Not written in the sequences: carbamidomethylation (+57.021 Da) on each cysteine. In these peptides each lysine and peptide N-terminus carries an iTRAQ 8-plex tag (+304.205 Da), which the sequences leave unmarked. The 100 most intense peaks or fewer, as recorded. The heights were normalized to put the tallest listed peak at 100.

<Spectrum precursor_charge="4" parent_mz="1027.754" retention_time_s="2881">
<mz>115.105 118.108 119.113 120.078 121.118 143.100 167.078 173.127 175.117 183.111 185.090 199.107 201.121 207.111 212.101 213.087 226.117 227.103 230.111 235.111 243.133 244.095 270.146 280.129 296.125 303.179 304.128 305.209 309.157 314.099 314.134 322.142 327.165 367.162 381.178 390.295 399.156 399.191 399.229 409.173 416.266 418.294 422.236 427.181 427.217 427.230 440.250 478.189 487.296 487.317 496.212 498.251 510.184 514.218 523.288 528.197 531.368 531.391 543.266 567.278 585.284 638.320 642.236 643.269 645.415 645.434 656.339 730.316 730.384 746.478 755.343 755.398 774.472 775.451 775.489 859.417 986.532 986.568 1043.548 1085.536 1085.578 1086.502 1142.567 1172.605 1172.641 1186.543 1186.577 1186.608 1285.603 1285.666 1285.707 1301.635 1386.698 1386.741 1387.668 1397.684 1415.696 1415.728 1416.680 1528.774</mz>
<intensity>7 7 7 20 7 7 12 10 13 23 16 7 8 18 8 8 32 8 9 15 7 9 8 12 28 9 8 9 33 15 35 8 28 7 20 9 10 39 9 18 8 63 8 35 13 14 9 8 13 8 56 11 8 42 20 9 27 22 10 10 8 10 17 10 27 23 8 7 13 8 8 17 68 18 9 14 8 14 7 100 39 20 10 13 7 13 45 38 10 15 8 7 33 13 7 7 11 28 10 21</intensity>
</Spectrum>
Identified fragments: 175.117 = y1 +R | 303.179 = y2 +Q | 416.266 = y3 +I | 487.296 = y4 +A | 730.384 = y6 +NE | 859.417 = y7 +E | 1085.536 = y9 +PE | 543.266 = y9^2 | 1186.577 = y10 +T | 1386.698 = y12 +TV | 418.294 = b1 +L | 531.391 = b2 +I | 645.415 = b3 +N | 774.472 = b4 +E | 986.532 = b6 +PD | 1043.548 = b7 +G | 1172.605 = b8 +E | 1301.635 = b9 +E | 1415.696 = b10 +N | 1528.774 = b11 +L | 399.229 = y3-NH3 | 585.284 = y10-NH3^2 | 1397.684 = b10-H2O | 390.295 = a1 | 212.101 = ASA-H2O internal | 230.111 = ASA internal | 296.125 = PSE-H2O internal | 309.157 = PQT-H2O internal | 314.134 = PSE internal | 327.165 = PQT internal | 427.217 = LPSE internal | 440.250 = PQTI internal | 642.236 = PDGEEN internal | 115.105 = tag reporter | 118.108 = tag reporter | 119.113 = tag reporter | 121.118 = tag reporter
Match: LINEPDGEENLPSELASAVPQTITVTPEENEAIQR [99%]
PTMs: only the fixed ones
Calculated mass: 4107.0802 Da
Intensity explained: 44%
Bonds covered: 19 of 34

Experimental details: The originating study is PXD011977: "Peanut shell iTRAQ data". Taxon: Arachis hypogaea. Sample conditions: run type: fraction series; material: shell; extract: high-pH reversed-phase peptide fraction; itraq channels: mixed treatment conditions. Digestion: trypsin. Instrument | TripleTOF 5600.